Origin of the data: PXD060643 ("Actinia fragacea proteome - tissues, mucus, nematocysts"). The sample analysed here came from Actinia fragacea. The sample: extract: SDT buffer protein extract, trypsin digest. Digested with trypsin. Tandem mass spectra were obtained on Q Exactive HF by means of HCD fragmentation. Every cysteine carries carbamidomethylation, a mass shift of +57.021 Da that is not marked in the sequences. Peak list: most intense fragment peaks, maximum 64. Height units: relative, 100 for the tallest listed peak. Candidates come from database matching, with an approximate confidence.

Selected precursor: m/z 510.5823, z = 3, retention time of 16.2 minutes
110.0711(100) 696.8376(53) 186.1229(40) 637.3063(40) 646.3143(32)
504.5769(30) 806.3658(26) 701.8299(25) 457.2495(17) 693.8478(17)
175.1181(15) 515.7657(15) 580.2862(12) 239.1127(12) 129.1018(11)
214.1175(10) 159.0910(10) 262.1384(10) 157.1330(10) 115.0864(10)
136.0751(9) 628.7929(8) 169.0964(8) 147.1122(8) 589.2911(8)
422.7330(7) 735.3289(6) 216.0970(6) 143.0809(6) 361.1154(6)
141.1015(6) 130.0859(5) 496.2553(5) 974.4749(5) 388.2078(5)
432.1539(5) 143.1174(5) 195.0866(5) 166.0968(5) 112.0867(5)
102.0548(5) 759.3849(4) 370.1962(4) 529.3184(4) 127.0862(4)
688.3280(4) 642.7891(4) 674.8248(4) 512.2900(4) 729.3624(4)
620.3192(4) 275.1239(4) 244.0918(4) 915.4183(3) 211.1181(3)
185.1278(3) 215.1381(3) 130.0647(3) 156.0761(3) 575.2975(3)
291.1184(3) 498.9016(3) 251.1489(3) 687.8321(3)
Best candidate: HTNWSQYRPGAGR
Estimated probability: 0.99
Molecular formula: C66H96N24O19 | Precursor error: -2.1 ppm | Intensity explained: 53% | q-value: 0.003 | Protein match: Acidic mammalian chitinase-like (LOC116307680, A0A6P8J1N3) | Precursor neutral mass: 1528.725 Da | Peptide ends: one end was not made by the enzyme | Residues the ladder does not order: S5-R8, P9-G12
Peaks accounted for:
110.0711 immonium H
112.0867 immonium R-NH3
136.0751 immonium Y
159.0910 immonium W
175.1181 y1+
211.1181 a2+
216.0970 int. TN
239.1127 b2+
457.2495 y5+
496.2553 y9++
504.5769 p-H2O+++
580.2862 y10-H2O++
589.2911 y10++
637.3063 y11-H2O++
646.3143 y11++
687.8321 y12-H2O++
688.3280 y12-NH3++
696.8376 y12++
759.3849 y7-NH3+
974.4749 y9-NH3+